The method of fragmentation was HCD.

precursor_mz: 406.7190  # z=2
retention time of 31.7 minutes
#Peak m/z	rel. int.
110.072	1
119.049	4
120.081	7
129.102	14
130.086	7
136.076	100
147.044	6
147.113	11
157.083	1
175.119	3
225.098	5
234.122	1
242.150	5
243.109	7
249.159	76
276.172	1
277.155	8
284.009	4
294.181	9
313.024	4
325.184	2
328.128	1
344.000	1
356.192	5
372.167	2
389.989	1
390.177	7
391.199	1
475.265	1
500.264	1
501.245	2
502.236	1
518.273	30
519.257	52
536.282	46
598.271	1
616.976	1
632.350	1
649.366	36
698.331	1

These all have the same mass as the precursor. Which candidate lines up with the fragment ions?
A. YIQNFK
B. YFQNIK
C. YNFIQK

A - YIQNFK.

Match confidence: 0.85
Fragment matches: 147.113 -> y1; 294.181 -> y2; 536.282 -> y4; 649.366 -> y5; 325.184 -> y5 2+; 277.155 -> b2; 519.257 -> b4; 129.102 -> y1-H2O; 130.086 -> y1-NH3; 276.172 -> y2-H2O; 391.199 -> y3-NH3; 518.273 -> y4-H2O; 501.245 -> b4-H2O; 249.159 -> a2; 242.150 -> internal-IQ; 243.109 -> internal-QN; 356.192 -> internal-IQN; 390.177 -> internal-QNF; 120.081 -> imm. F; 136.076 -> imm. Y